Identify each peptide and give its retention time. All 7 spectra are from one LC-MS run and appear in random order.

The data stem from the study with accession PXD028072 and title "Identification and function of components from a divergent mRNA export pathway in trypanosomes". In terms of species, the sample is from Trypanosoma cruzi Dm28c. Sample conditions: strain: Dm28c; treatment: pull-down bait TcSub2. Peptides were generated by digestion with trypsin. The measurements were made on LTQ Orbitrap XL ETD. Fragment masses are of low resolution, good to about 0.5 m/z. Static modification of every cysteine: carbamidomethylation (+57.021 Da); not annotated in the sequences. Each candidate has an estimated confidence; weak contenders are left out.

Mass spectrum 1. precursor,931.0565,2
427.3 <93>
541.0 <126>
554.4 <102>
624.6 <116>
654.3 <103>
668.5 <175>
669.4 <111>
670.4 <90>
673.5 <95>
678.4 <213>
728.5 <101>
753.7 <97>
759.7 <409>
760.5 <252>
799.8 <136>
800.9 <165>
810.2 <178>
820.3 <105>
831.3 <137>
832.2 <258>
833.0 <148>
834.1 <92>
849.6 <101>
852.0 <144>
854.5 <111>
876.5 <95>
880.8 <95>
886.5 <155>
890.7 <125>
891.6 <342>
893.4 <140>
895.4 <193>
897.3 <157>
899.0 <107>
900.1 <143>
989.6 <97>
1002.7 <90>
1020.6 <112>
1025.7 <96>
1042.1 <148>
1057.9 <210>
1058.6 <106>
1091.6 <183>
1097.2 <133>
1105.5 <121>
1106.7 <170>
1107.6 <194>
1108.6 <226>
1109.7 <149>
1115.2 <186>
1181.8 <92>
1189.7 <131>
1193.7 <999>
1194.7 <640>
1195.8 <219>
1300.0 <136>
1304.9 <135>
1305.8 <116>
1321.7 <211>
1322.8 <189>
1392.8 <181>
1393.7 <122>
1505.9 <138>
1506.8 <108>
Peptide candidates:
1. EILLAQPALLELEAPIK [0.99]
Interpreted peaks:
427.3 <93> "unknown"
541.0 <126> "unknown"
554.4 <102> "unknown"
624.6 <116> "unknown"
654.3 <103> "unknown"
668.5 <175> "b6"
669.4 <111> "unknown"
670.4 <90> "unknown"
673.5 <95> "unknown"
678.4 <213> "unknown"
728.5 <101> "unknown"
753.7 <97> "y14²⁺"
759.7 <409> "unknown"
760.5 <252> "unknown"
799.8 <136> "unknown"
800.9 <165> "unknown"
810.2 <178> "y15²⁺"
820.3 <105> "unknown"
831.3 <137> "unknown"
832.2 <258> "unknown"
833.0 <148> "unknown"
834.1 <92> "unknown"
849.6 <101> "unknown"
852.0 <144> "unknown"
854.5 <111> "unknown"
876.5 <95> "unknown"
880.8 <95> "unknown"
886.5 <155> "unknown"
890.7 <125> "unknown"
891.6 <342> "unknown"
893.4 <140> "unknown"
895.4 <193> "unknown"
897.3 <157> "unknown"
899.0 <107> "unknown"
900.1 <143> "unknown"
989.6 <97> "unknown"
1002.7 <90> "unknown"
1020.6 <112> "unknown"
1025.7 <96> "y9"
1042.1 <148> "unknown"
1057.9 <210> "unknown"
1058.6 <106> "unknown"
1091.6 <183> "unknown"
1097.2 <133> "unknown"
1105.5 <121> "unknown"
1106.7 <170> "unknown"
1107.6 <194> "unknown"
1108.6 <226> "unknown"
1109.7 <149> "unknown"
1115.2 <186> "unknown"
1181.8 <92> "unknown"
1189.7 <131> "unknown"
1193.7 <999> "y11"
1194.7 <640> "y11+i"
1195.8 <219> "unknown"
1300.0 <136> "unknown"
1304.9 <135> "b12"
1305.8 <116> "b12+i"
1321.7 <211> "y12"
1322.8 <189> "y12+i"
1392.8 <181> "y13"
1393.7 <122> "y13+i"
1505.9 <138> "y14"
1506.8 <108> "y14+i"
Eluted at 72.2 min

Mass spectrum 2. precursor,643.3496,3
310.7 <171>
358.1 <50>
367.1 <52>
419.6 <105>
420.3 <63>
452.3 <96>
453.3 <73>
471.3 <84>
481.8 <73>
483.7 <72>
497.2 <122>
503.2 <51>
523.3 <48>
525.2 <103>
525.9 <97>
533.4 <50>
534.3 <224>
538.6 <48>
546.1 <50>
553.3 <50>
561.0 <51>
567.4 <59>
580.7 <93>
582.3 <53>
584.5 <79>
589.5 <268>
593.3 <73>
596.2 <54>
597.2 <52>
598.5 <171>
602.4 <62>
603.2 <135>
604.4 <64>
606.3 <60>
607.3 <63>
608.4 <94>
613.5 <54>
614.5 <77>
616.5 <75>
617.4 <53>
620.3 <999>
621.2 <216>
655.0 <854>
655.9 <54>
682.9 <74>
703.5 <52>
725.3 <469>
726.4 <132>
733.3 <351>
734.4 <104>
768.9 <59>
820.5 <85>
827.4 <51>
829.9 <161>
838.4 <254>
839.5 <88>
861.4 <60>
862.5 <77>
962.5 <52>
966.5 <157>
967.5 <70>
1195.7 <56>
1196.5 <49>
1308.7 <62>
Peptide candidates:
1. (ac)-AQRVEVLQTQLPAYNR [0.99]
Interpreted peaks:
310.7 <171> "y5²⁺"
358.1 <50> "unknown"
367.1 <52> "y6²⁺"
419.6 <105> "b7²⁺"
420.3 <63> "unknown"
452.3 <96> "y3"
453.3 <73> "unknown"
471.3 <84> "unknown"
481.8 <73> "y8²⁺"
483.7 <72> "b8²⁺"
497.2 <122> "b4"
503.2 <51> "unknown"
523.3 <48> "y4"
525.2 <103> "b9-H2O²⁺"
525.9 <97> "unknown"
533.4 <50> "unknown"
534.3 <224> "b9²⁺"
538.6 <48> "unknown"
546.1 <50> "unknown"
553.3 <50> "unknown"
561.0 <51> "unknown"
567.4 <59> "unknown"
580.7 <93> "unknown"
582.3 <53> "unknown"
584.5 <79> "unknown"
589.5 <268> "b10-H2O²⁺"
593.3 <73> "y10-H2O²⁺"
596.2 <54> "unknown"
597.2 <52> "unknown"
598.5 <171> "b10²⁺"
602.4 <62> "y10²⁺"
603.2 <135> "y5-NH3"
604.4 <64> "y5-NH3+i"
606.3 <60> "unknown"
607.3 <63> "unknown"
608.4 <94> "unknown"
613.5 <54> "unknown"
614.5 <77> "unknown"
616.5 <75> "unknown"
617.4 <53> "unknown"
620.3 <999> "y5"
621.2 <216> "y5+i"
655.0 <854> "b11²⁺"
655.9 <54> "unknown"
682.9 <74> "unknown"
703.5 <52> "b12²⁺"
725.3 <469> "b6"
726.4 <132> "b6+i"
733.3 <351> "y6"
734.4 <104> "y6+i"
768.9 <59> "unknown"
820.5 <85> "b14²⁺"
827.4 <51> "unknown"
829.9 <161> "unknown"
838.4 <254> "b7"
839.5 <88> "b7+i"
861.4 <60> "y7"
862.5 <77> "unknown"
962.5 <52> "y8"
966.5 <157> "b8"
967.5 <70> "b8+i"
1195.7 <56> "b10"
1196.5 <49> "unknown"
1308.7 <62> "b11"
Eluted at 53.0 min

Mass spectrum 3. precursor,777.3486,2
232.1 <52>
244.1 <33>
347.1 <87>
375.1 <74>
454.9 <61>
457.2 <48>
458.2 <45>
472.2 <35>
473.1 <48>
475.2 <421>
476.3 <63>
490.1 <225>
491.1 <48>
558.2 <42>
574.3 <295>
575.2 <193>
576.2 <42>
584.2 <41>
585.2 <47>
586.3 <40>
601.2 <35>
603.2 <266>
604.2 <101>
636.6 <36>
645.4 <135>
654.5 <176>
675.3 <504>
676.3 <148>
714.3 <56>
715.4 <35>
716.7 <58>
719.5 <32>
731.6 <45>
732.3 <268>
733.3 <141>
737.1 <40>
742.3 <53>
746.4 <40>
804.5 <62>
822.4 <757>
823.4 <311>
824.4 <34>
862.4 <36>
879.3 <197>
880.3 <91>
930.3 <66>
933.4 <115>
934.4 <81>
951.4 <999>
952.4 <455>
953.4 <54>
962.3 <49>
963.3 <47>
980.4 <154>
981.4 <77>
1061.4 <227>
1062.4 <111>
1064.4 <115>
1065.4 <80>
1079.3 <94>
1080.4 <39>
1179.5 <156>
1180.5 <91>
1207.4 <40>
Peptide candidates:
1. DMQDIEFTVQDGR [0.99]
Interpreted peaks:
232.1 <52> "y2"
244.1 <33> "unknown"
347.1 <87> "y3 or a3"
375.1 <74> "b3"
454.9 <61> "unknown"
457.2 <48> "y4-H2O"
458.2 <45> "unknown"
472.2 <35> "b4-H2O"
473.1 <48> "b4-NH3"
475.2 <421> "y4"
476.3 <63> "unknown"
490.1 <225> "b4"
491.1 <48> "b4+i"
558.2 <42> "unknown"
574.3 <295> "y5"
575.2 <193> "unknown"
576.2 <42> "unknown"
584.2 <41> "unknown"
585.2 <47> "b5-H2O"
586.3 <40> "unknown"
601.2 <35> "unknown"
603.2 <266> "b5"
604.2 <101> "b5+i"
636.6 <36> "unknown"
645.4 <135> "y11-H2O²⁺"
654.5 <176> "y11²⁺"
675.3 <504> "y6"
676.3 <148> "y6+i"
714.3 <56> "b6-H2O"
715.4 <35> "unknown"
716.7 <58> "unknown"
719.5 <32> "unknown"
731.6 <45> "unknown"
732.3 <268> "b6"
733.3 <141> "b6+i"
737.1 <40> "unknown"
742.3 <53> "unknown"
746.4 <40> "unknown"
804.5 <62> "y7-H2O"
822.4 <757> "y7"
823.4 <311> "y7+i"
824.4 <34> "unknown"
862.4 <36> "b7-NH3"
879.3 <197> "b7"
880.3 <91> "b7+i"
930.3 <66> "unknown"
933.4 <115> "y8-H2O"
934.4 <81> "unknown"
951.4 <999> "y8"
952.4 <455> "y8+i"
953.4 <54> "unknown"
962.3 <49> "b8-H2O"
963.3 <47> "unknown"
980.4 <154> "b8"
981.4 <77> "b8+i"
1061.4 <227> "b9-H2O"
1062.4 <111> "unknown"
1064.4 <115> "y9"
1065.4 <80> "y9+i"
1079.3 <94> "unknown"
1080.4 <39> "unknown"
1179.5 <156> "y10"
1180.5 <91> "y10+i"
1207.4 <40> "b10"
Eluted at 54.5 min

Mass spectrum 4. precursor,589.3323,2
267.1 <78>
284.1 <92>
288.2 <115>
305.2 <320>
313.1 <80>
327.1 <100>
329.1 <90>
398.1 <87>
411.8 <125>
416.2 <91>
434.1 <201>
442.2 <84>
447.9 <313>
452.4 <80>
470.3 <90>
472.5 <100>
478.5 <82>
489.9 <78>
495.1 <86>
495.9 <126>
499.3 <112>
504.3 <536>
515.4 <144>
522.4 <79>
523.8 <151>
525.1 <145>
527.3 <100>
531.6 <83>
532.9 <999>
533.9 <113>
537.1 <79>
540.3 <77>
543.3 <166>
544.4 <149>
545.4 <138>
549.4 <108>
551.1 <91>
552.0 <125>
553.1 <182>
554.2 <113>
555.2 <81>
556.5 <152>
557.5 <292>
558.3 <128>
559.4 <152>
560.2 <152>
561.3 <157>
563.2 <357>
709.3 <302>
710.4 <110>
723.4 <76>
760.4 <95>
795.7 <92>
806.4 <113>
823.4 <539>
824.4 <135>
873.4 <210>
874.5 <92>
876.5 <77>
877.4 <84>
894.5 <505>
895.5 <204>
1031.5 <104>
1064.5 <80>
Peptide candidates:
1. LGLANKFEGTK [0.99]
Interpreted peaks:
267.1 <78> "b3-NH3"
284.1 <92> "b3"
288.2 <115> "unknown"
305.2 <320> "y3"
313.1 <80> "unknown"
327.1 <100> "a4"
329.1 <90> "unknown"
398.1 <87> "unknown"
411.8 <125> "unknown"
416.2 <91> "y4-H2O"
434.1 <201> "y4"
442.2 <84> "unknown"
447.9 <313> "y8²⁺"
452.4 <80> "b5-NH3"
470.3 <90> "unknown"
472.5 <100> "unknown"
478.5 <82> "unknown"
489.9 <78> "unknown"
495.1 <86> "unknown"
495.9 <126> "unknown"
499.3 <112> "unknown"
504.3 <536> "y9²⁺"
515.4 <144> "unknown"
522.4 <79> "unknown"
523.8 <151> "unknown"
525.1 <145> "unknown"
527.3 <100> "unknown"
531.6 <83> "unknown"
532.9 <999> "y10²⁺"
533.9 <113> "unknown"
537.1 <79> "unknown"
540.3 <77> "unknown"
543.3 <166> "unknown"
544.4 <149> "unknown"
545.4 <138> "unknown"
549.4 <108> "unknown"
551.1 <91> "unknown"
552.0 <125> "unknown"
553.1 <182> "unknown"
554.2 <113> "unknown"
555.2 <81> "unknown"
556.5 <152> "unknown"
557.5 <292> "unknown"
558.3 <128> "unknown"
559.4 <152> "unknown"
560.2 <152> "unknown"
561.3 <157> "unknown"
563.2 <357> "unknown"
709.3 <302> "y6"
710.4 <110> "y6+i"
723.4 <76> "unknown"
760.4 <95> "unknown"
795.7 <92> "unknown"
806.4 <113> "y7-NH3"
823.4 <539> "y7"
824.4 <135> "y7+i"
873.4 <210> "b8"
874.5 <92> "b8+i"
876.5 <77> "y8-H2O"
877.4 <84> "y8-NH3"
894.5 <505> "y8"
895.5 <204> "y8+i"
1031.5 <104> "b10"
1064.5 <80> "y10"
Eluted at 35.0 min

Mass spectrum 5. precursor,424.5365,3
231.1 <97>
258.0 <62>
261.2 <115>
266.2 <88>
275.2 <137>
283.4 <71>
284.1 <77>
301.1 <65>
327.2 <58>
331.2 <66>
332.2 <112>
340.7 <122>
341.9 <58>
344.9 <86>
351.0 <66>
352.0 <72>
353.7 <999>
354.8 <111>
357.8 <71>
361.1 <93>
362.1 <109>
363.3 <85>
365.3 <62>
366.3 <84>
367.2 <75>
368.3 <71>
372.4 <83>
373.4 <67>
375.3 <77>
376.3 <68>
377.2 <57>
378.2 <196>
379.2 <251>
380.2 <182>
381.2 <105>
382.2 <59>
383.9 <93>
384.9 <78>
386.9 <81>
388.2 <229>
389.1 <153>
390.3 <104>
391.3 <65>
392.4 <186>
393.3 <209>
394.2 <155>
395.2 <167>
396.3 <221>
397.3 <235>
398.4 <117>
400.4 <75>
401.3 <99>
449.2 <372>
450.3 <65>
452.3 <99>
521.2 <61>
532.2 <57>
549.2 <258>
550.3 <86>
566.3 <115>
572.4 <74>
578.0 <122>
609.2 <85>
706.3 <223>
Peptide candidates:
1. KHWNPCSSQK [0.99]
Interpreted peaks:
231.1 <97> "unknown"
258.0 <62> "unknown"
261.2 <115> "unknown"
266.2 <88> "b2"
275.2 <137> "y2"
283.4 <71> "unknown"
284.1 <77> "unknown"
301.1 <65> "unknown"
327.2 <58> "unknown"
331.2 <66> "unknown"
332.2 <112> "b5²⁺"
340.7 <122> "unknown"
341.9 <58> "unknown"
344.9 <86> "unknown"
351.0 <66> "unknown"
352.0 <72> "unknown"
353.7 <999> "y6²⁺"
354.8 <111> "unknown"
357.8 <71> "unknown"
361.1 <93> "unknown"
362.1 <109> "y3"
363.3 <85> "unknown"
365.3 <62> "unknown"
366.3 <84> "unknown"
367.2 <75> "unknown"
368.3 <71> "unknown"
372.4 <83> "unknown"
373.4 <67> "unknown"
375.3 <77> "unknown"
376.3 <68> "unknown"
377.2 <57> "unknown"
378.2 <196> "unknown"
379.2 <251> "unknown"
380.2 <182> "unknown"
381.2 <105> "unknown"
382.2 <59> "unknown"
383.9 <93> "unknown"
384.9 <78> "unknown"
386.9 <81> "unknown"
388.2 <229> "unknown"
389.1 <153> "unknown"
390.3 <104> "unknown"
391.3 <65> "unknown"
392.4 <186> "unknown"
393.3 <209> "unknown"
394.2 <155> "unknown"
395.2 <167> "unknown"
396.3 <221> "unknown"
397.3 <235> "unknown"
398.4 <117> "unknown"
400.4 <75> "unknown"
401.3 <99> "unknown"
449.2 <372> "y4"
450.3 <65> "y4+i"
452.3 <99> "b3"
521.2 <61> "unknown"
532.2 <57> "unknown"
549.2 <258> "b4-NH3"
550.3 <86> "b4-NH3+i"
566.3 <115> "b4"
572.4 <74> "y9²⁺"
578.0 <122> "unknown"
609.2 <85> "y5"
706.3 <223> "y6"
Eluted at 21.0 min

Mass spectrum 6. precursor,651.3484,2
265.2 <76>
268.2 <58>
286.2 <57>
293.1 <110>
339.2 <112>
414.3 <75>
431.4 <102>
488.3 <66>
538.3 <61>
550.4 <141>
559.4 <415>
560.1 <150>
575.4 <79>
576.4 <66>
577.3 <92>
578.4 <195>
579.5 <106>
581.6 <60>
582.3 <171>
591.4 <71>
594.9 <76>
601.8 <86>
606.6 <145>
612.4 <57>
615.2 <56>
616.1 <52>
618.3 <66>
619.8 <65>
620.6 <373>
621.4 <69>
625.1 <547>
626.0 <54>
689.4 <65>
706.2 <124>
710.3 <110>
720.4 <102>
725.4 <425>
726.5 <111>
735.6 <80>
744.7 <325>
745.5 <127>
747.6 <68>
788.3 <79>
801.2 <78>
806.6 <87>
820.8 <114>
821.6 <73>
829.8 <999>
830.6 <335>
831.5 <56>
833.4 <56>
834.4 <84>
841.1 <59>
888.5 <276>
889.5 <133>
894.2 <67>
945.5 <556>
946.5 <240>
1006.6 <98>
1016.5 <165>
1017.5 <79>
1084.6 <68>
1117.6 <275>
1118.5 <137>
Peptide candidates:
1. AITAGYFFNVAK [0.99]
Interpreted peaks:
265.2 <76> "unknown"
268.2 <58> "b3-H2O"
286.2 <57> "b3"
293.1 <110> "unknown"
339.2 <112> "b4-H2O"
414.3 <75> "unknown"
431.4 <102> "y4"
488.3 <66> "unknown"
538.3 <61> "unknown"
550.4 <141> "y10-H2O²⁺"
559.4 <415> "y10²⁺"
560.1 <150> "unknown"
575.4 <79> "unknown"
576.4 <66> "unknown"
577.3 <92> "b6"
578.4 <195> "y5"
579.5 <106> "unknown"
581.6 <60> "unknown"
582.3 <171> "unknown"
591.4 <71> "unknown"
594.9 <76> "unknown"
601.8 <86> "unknown"
606.6 <145> "unknown"
612.4 <57> "unknown"
615.2 <56> "unknown"
616.1 <52> "unknown"
618.3 <66> "unknown"
619.8 <65> "unknown"
620.6 <373> "unknown"
621.4 <69> "unknown"
625.1 <547> "unknown"
626.0 <54> "unknown"
689.4 <65> "unknown"
706.2 <124> "unknown"
710.3 <110> "unknown"
720.4 <102> "unknown"
725.4 <425> "y6"
726.5 <111> "y6+i"
735.6 <80> "unknown"
744.7 <325> "unknown"
745.5 <127> "unknown"
747.6 <68> "unknown"
788.3 <79> "unknown"
801.2 <78> "unknown"
806.6 <87> "unknown"
820.8 <114> "unknown"
821.6 <73> "unknown"
829.8 <999> "unknown"
830.6 <335> "unknown"
831.5 <56> "unknown"
833.4 <56> "unknown"
834.4 <84> "unknown"
841.1 <59> "unknown"
888.5 <276> "y7"
889.5 <133> "y7+i"
894.2 <67> "unknown"
945.5 <556> "y8"
946.5 <240> "y8+i"
1006.6 <98> "unknown"
1016.5 <165> "y9"
1017.5 <79> "y9+i"
1084.6 <68> "b10"
1117.6 <275> "y10"
1118.5 <137> "y10+i"
Eluted at 57.4 min

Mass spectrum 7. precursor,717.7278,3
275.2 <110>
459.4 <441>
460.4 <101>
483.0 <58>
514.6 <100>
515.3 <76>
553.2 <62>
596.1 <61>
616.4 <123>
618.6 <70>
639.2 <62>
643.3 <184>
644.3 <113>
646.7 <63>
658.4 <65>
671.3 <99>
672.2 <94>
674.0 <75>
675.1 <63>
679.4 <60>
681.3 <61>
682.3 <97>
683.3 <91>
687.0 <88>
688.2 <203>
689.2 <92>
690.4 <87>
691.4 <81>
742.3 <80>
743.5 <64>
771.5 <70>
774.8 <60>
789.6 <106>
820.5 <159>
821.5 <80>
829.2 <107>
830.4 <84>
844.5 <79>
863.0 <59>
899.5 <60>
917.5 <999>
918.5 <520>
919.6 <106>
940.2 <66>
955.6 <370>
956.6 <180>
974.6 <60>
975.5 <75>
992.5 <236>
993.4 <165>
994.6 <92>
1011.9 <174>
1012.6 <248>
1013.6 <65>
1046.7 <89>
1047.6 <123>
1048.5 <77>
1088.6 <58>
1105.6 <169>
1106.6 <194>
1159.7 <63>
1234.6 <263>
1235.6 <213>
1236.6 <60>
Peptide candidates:
1. KLGGTLGDSYLEPGFLLDKK [0.99]
Interpreted peaks:
275.2 <110> "y2"
459.4 <441> "y8²⁺"
460.4 <101> "unknown"
483.0 <58> "unknown"
514.6 <100> "unknown"
515.3 <76> "unknown"
553.2 <62> "unknown"
596.1 <61> "unknown"
616.4 <123> "y5"
618.6 <70> "unknown"
639.2 <62> "unknown"
643.3 <184> "unknown"
644.3 <113> "unknown"
646.7 <63> "unknown"
658.4 <65> "unknown"
671.3 <99> "unknown"
672.2 <94> "unknown"
674.0 <75> "unknown"
675.1 <63> "unknown"
679.4 <60> "unknown"
681.3 <61> "unknown"
682.3 <97> "unknown"
683.3 <91> "unknown"
687.0 <88> "unknown"
688.2 <203> "unknown"
689.2 <92> "unknown"
690.4 <87> "unknown"
691.4 <81> "unknown"
742.3 <80> "b8"
743.5 <64> "unknown"
771.5 <70> "unknown"
774.8 <60> "unknown"
789.6 <106> "unknown"
820.5 <159> "y7"
821.5 <80> "y7+i"
829.2 <107> "unknown"
830.4 <84> "unknown"
844.5 <79> "unknown"
863.0 <59> "unknown"
899.5 <60> "y8-H2O"
917.5 <999> "y8"
918.5 <520> "y8+i"
919.6 <106> "unknown"
940.2 <66> "unknown"
955.6 <370> "y18²⁺"
956.6 <180> "unknown"
974.6 <60> "b10-H2O"
975.5 <75> "b10-NH3"
992.5 <236> "b10"
993.4 <165> "b10+i"
994.6 <92> "unknown"
1011.9 <174> "y19²⁺"
1012.6 <248> "unknown"
1013.6 <65> "unknown"
1046.7 <89> "y9"
1047.6 <123> "unknown"
1048.5 <77> "unknown"
1088.6 <58> "b11-NH3"
1105.6 <169> "b11"
1106.6 <194> "unknown"
1159.7 <63> "y10"
1234.6 <263> "b12"
1235.6 <213> "b12+i"
1236.6 <60> "unknown"
Eluted at 54.7 min